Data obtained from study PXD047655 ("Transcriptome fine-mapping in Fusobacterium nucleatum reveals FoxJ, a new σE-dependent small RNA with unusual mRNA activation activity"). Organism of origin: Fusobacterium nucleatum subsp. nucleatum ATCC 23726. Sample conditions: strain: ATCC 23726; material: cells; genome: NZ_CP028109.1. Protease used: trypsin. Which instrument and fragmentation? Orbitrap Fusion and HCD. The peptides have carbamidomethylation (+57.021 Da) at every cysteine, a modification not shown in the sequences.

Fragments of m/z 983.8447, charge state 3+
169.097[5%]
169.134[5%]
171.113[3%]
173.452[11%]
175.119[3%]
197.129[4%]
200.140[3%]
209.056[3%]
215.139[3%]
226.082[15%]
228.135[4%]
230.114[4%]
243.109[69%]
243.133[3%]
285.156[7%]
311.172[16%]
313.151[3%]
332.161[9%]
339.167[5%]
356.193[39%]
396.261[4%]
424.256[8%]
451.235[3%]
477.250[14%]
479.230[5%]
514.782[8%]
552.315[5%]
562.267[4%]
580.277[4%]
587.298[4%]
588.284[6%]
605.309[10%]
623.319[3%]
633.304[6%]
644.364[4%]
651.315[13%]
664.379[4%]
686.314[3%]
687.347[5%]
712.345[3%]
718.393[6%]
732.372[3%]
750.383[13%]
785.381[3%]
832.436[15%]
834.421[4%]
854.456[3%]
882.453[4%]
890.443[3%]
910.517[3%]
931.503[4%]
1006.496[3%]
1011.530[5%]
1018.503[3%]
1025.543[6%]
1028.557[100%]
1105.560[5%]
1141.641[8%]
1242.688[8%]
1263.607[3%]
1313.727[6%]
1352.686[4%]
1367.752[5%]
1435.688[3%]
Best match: NQIPAYFTAVGTQSSAATIPVNIQCGLK [near certain, 99%]
Mods: only the fixed ones; Chemical formula: C130H209N35O41S; Theoretical neutral mass: 2948.5066 Da; Precursor mass error: +1.9 ppm; Share of listed intensity explained: 78%; Backbone bonds with an ion: 15 of 27; Protein match: Transporter, dicarboxylate/amino acid:cation Na+/H+ symporter family protein (dctP, D5RD70); Residues: 252-279; Taxon: Fusobacterium nucleatum; Neutral mass: 2948.512 Da; Order taken from the database: N1-Q2, P4-Y6, T8-A9, G11-A16, C25-K28
Fragment assignments:
169.097[5%] <int. PA>
169.134[5%] <int. PV-CO>
171.113[3%] <int. AV>
173.452[11%] <?>
175.119[3%] <?>
197.129[4%] <int. PV>
200.140[3%] <int. NI-CO>
209.056[3%] <?>
215.139[3%] <int. TI>
226.082[15%] <b2-NH3>
228.135[4%] <int. NI>
230.114[4%] <int. TQ>
243.109[69%] <b2>
243.133[3%] <?>
285.156[7%] <?>
311.172[16%] <int. PVN>
313.151[3%] <?>
332.161[9%] <int. PAY>
339.167[5%] <b3-NH3>
356.193[39%] <b3>
396.261[4%] <?>
424.256[8%] <int. IPVN>
451.235[3%] <?>
477.250[14%] <y4>
479.230[5%] <int. PAYF>
514.782[8%] <y9^2+>
552.315[5%] <int. PVNIQ>
562.267[4%] <?>
580.277[4%] <int. PAYFT>
587.298[4%] <?>
588.284[6%] <y5-NH3>
605.309[10%] <y5>
623.319[3%] <?>
633.304[6%] <?>
644.364[4%] <?>
651.315[13%] <int. PAYFTA>
664.379[4%] <?>
686.314[3%] <?>
687.347[5%] <b6>
712.345[3%] <int. PVNIQC>
718.393[6%] <y6>
732.372[3%] <?>
750.383[13%] <?>
785.381[3%] <?>
832.436[15%] <y7>
834.421[4%] <b7>
854.456[3%] <?>
882.453[4%] <?>
890.443[3%] <?>
910.517[3%] <?>
931.503[4%] <y8>
1006.496[3%] <b9>
1011.530[5%] <y9-NH3>
1018.503[3%] <?>
1025.543[6%] <?>
1028.557[100%] <y9>
1105.560[5%] <b10>
1141.641[8%] <y10>
1242.688[8%] <y11>
1263.607[3%] <?>
1313.727[6%] <y12>
1352.686[4%] <?>
1367.752[5%] <?>
1435.688[3%] <?>